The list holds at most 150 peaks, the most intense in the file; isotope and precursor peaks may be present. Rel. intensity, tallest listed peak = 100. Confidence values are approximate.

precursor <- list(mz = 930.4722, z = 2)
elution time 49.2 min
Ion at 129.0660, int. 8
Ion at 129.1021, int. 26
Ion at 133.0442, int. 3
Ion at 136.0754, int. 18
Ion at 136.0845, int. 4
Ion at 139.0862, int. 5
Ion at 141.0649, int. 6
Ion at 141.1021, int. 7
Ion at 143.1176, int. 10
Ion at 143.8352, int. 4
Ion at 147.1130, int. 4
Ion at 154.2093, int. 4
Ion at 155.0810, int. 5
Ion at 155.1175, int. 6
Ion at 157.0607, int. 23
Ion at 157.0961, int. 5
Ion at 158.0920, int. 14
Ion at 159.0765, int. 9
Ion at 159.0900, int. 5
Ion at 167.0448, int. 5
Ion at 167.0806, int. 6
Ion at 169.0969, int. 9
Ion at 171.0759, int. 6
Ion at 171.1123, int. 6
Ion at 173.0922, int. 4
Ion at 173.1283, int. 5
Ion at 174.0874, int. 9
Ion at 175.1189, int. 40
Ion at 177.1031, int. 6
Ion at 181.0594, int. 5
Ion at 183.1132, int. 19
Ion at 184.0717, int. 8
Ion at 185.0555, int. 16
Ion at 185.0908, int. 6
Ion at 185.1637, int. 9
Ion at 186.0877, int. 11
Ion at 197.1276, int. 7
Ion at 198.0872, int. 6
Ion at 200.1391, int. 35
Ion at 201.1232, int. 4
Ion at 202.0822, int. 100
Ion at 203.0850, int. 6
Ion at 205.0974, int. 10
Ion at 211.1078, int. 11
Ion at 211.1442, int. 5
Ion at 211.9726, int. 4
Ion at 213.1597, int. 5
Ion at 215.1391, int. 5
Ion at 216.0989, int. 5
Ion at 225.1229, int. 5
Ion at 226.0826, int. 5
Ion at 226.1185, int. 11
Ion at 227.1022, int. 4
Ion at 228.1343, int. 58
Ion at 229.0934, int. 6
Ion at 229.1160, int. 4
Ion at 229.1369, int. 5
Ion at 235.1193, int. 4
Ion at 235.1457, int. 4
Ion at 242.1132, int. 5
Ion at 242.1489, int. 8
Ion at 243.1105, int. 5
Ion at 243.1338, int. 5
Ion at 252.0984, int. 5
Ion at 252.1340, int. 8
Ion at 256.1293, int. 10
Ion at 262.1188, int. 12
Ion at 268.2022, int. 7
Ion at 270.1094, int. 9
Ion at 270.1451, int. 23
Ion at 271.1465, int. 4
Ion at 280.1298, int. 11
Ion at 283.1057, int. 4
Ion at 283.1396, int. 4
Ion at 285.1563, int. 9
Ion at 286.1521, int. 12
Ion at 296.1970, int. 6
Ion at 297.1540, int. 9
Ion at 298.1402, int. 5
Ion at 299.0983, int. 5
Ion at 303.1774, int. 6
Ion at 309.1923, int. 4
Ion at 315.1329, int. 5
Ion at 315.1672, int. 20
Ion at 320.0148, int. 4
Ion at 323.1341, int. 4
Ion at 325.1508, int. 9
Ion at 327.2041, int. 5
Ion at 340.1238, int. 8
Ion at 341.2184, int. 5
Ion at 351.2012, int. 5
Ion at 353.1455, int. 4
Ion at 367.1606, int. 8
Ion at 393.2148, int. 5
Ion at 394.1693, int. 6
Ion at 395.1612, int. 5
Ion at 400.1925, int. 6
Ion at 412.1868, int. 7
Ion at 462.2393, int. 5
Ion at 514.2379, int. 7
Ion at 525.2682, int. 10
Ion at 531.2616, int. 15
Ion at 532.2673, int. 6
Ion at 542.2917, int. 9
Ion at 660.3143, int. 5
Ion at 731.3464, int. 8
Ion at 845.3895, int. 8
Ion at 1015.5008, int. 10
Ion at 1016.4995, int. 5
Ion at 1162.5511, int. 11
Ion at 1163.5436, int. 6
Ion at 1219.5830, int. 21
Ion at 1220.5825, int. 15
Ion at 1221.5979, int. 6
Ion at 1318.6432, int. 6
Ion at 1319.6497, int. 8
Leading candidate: SNLNLVGFGINAENNQR - very strong, 99%
Modified residues: none
Calculated mass: 1858.9286 Da
Error: +0.7 ppm
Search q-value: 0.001
Specificity: one end was not made by the enzyme
Stretches of unproven order: S1-N2, N4-L5, G9-I10
Explained peaks: y1-NH3 at 158.0920 | a2 at 174.0874 | y1 at 175.1189 | b2-H2O at 184.0717 | b2-NH3 at 185.0555 | b2 at 202.0822 | b2 M+1 at 203.0850 | internal GFG at 262.1188 | internal GIN at 285.1563 | y2-NH3 at 286.1521 | b3-H2O at 297.1540 | b3-NH3 at 298.1402 | y2 at 303.1774 | b3 at 315.1672 | internal NLV at 327.2041 | internal LNL at 341.2184 | y3-NH3 at 400.1925 | b4-NH3 at 412.1868 | y4-NH3 at 514.2379 | b5-NH3 at 525.2682 | y4 at 531.2616 | y4 M+1 at 532.2673 | b5 at 542.2917 | y5 at 660.3143 | y6 at 731.3464 | y7 at 845.3895 | y9 at 1015.5008 | y9 M+1 at 1016.4995 | y10 at 1162.5511 | y11 at 1219.5830 | y11 M+1 at 1220.5825 | y12 at 1318.6432 | y12 M+1 at 1319.6497

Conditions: The proteins had been digested by trypsin. The data were collected using HCD fragmentation.